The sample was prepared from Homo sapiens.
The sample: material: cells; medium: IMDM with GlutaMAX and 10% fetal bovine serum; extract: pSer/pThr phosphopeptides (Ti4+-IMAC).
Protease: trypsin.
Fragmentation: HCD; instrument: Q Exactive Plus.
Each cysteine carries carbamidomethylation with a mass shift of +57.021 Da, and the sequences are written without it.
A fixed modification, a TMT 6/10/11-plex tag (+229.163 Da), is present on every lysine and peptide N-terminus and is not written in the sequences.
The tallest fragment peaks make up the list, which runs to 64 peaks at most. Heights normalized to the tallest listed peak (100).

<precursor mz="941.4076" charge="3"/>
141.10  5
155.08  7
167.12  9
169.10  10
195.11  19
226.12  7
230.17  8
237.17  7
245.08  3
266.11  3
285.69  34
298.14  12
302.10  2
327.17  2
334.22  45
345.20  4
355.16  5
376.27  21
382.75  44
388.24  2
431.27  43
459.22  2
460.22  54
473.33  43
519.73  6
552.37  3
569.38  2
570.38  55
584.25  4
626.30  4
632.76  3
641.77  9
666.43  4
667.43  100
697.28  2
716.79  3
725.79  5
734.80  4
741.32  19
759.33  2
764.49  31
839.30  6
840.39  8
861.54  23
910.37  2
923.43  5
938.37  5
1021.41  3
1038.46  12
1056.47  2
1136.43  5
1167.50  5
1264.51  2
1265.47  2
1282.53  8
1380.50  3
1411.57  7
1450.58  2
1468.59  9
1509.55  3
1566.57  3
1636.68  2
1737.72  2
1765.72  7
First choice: DDPS[Phospho]DVT[Phospho]DEDEGPAEPPPPPK [firm, 99%]
Calculated monoisotopic mass: 2821.2026 Da
Mass error: -0.6 ppm
Cleavages seen: 10 of 20
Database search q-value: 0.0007
Protein match: Rab-like protein 6 (RABL6, Q3YEC7)
Protein's organism: Homo sapiens
Precursor neutral mass: 2821.201 Da
Residues the ladder does not order: P3-D5, T7-E15
Matched peaks: 141.10 = internal PA-CO, 155.08 = internal GP, 167.12 = internal PP-CO, 169.10 = internal PA, 195.11 = internal PP, 226.12 = internal GPA, 230.17 = intact tag, 237.17 = y2++, 245.08 = internal DE, 285.69 = y3++, 298.14 = internal PAE, 302.10 = internal DEG, 334.22 = y4++, 345.20 = b1+, 355.16 = internal EGPA, 376.27 = y1+, 382.75 = y5++, 431.27 = y6++, 460.22 = b2+, 473.33 = y2+, 552.37 = y3-H2O+, 570.38 = y3+, 626.30 = b4-H3PO4+, 667.43 = y4+, 741.32 = b5-H3PO4+, 764.49 = y5+, 839.30 = b5+, 840.39 = b6-H3PO4+, 861.54 = y6+, 910.37 = a6+, 938.37 = b6+, 1021.41 = b7-H3PO4+, 1136.43 = b8-H3PO4+, 1265.47 = b9-H3PO4+, 1380.50 = b10-H3PO4+, 1509.55 = b11-H3PO4+, 1566.57 = b12-H3PO4+